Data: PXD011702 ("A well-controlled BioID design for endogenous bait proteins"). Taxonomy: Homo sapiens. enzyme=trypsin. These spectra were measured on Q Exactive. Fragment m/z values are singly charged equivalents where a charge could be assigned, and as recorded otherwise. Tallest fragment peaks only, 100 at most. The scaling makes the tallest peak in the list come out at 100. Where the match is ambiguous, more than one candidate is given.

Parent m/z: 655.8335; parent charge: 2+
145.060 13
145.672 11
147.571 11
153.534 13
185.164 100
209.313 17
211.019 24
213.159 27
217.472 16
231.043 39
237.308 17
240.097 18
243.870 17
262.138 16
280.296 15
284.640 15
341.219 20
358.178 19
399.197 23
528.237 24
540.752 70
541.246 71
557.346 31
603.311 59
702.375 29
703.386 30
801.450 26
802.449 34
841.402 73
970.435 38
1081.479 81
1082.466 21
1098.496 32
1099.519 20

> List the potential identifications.
VIQEALEEHDK [very strong]

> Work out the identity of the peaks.
262.14 → y2
399.20 → y3
528.24 → y4
841.40 → y7
970.44 → y8
1098.50 → y9
213.16 → b2
341.22 → b3
1081.48 → y9-17
540.75 → y9-18^2
541.25 → y9-17^2
185.16 → a2

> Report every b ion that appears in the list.
b2 and b3.